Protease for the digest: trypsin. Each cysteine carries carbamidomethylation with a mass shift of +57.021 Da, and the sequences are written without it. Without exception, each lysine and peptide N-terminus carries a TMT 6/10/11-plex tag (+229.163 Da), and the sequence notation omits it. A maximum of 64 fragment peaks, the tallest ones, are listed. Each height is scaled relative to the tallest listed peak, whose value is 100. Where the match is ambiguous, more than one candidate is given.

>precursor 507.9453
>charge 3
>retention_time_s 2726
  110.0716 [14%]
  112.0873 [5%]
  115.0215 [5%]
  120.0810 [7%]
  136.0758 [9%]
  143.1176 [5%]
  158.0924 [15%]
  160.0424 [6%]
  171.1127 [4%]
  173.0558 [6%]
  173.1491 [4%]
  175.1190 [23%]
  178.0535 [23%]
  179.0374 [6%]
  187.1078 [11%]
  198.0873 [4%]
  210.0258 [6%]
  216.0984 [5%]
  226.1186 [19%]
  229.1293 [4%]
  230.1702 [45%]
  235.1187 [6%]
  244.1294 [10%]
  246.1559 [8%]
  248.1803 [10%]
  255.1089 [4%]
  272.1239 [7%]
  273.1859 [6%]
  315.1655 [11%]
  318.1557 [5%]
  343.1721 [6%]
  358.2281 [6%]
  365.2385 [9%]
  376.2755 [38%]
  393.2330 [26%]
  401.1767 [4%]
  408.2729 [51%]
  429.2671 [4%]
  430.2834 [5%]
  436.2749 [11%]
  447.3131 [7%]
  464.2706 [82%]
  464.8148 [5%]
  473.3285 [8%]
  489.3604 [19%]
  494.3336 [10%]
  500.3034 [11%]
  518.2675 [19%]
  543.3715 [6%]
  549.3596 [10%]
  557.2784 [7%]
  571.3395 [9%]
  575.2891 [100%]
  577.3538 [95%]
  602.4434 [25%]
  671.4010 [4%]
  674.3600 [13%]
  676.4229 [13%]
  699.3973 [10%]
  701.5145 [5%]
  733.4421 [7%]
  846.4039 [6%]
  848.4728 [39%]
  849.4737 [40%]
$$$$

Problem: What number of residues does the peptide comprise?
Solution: Residues: 13.

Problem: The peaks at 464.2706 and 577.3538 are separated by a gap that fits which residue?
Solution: A residue mass of 113.0841, that of leucine or isoleucine (L/I), matches the observed gap of 113.0832.

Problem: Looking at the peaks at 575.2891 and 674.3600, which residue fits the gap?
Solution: The spacing comes out at 99.0709. That corresponds to valine (V), residue mass 99.0684.

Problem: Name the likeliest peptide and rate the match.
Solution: YALVGDVGGTNAR (confidence 99%)

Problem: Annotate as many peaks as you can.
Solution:
112.0873 imm. R-NH3
136.0758 imm. Y
158.0924 y1-NH3
173.0558 int GD
175.1190 y1
198.0873 int TN-H2O
216.0984 int TN
229.1293 y2-NH3
230.1702 intact tag
246.1559 y2
272.1239 int VGD
315.1655 int VGGT
343.1721 y3-NH3
365.2385 a1
393.2330 b1
436.2749 a2
464.2706 b2
518.2675 y5
549.3596 a3
557.2784 y6-H2O
575.2891 y6
577.3538 b3
674.3600 y7
676.4229 b4
733.4421 b5
846.4039 y9
848.4728 b6
849.4737 b6+i

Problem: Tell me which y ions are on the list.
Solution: y1, y2, y5, y6, y7 and y9.

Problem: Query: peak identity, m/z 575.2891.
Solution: m/z 575.2891 = y6; the last 6 residues (GGTNAR), charge 1+.

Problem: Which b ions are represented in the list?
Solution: b1, b2, b3, b4, b5 and b6.

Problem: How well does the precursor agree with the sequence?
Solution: Against the calculated m/z of 507.9456, the error is -0.6 ppm.